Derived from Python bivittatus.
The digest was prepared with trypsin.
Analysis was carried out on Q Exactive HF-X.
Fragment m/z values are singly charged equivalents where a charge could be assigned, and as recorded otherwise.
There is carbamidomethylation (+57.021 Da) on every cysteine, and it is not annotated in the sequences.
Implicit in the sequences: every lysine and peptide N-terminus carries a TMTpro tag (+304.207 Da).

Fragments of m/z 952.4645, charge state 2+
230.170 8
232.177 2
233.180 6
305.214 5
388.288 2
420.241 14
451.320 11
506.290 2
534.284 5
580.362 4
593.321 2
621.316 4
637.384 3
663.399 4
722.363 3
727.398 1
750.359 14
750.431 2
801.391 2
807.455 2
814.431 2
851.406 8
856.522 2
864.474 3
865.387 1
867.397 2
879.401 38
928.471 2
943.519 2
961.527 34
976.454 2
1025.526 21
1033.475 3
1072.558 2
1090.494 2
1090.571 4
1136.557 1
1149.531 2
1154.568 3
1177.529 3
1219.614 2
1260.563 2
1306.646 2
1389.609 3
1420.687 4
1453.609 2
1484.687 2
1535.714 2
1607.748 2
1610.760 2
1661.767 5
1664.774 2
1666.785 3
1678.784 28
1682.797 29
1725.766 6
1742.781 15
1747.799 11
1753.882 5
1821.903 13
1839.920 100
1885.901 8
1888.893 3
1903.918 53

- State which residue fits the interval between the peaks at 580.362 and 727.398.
  The spacing of 147.036 matches methionine (M) with oxidation, whose residue mass is 147.035.

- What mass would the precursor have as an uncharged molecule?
  With 1.00728 as the proton mass, (m/z − 1.00728) × 2 = 1902.914 Da.

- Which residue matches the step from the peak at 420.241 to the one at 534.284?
  The residue mass of asparagine (N) is 114.043, which matches the gap of 114.043.

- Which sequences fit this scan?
  DNSEEPGGSM(ox)EK
How sure: 99%
Could also be: none close

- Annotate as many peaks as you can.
  1903.918 is precursor, 879.401 is b5, 961.527 is y7-64, 1025.526 is y7, 750.359 is b4, 420.241 is b1, 451.320 is y1, 851.406 is a5, 305.214 is tag ion, 534.284 is b2, 621.316 is b3, 580.362 is y2, 1420.687 is y11-64, 1090.571 is y8-64, 663.399 is y3-64, 722.363 is a4, 1389.609 is b11-64, 1177.529 is b9, 1033.475 is b7, 1154.568 is y8, 864.474 is y6-64, 807.455 is y5-64, 1484.687 is y11, 1260.563 is b10-64, 1090.494 is b8, 1453.609 is b11, 750.431 is y4-64, 928.471 is y6, 814.431 is y4, 1149.531 is a9, 593.321 is a3, 506.290 is a2, 976.454 is b6, 1306.646 is y10-64, 1219.614 is y9-64, 727.398 is y3, 1136.557 is y8-18

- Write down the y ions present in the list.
  y1, y2, y3, y4, y6, y7, y8 and y11.

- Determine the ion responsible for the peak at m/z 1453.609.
  The ion b11 gives the peak at m/z 1453.609; it corresponds to the first 11 residues (DNSEEPGGSME), charge 1+.

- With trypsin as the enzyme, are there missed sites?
  No, none.

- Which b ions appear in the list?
  b1, b2, b3, b4, b5, b6, b7, b8, b9 and b11.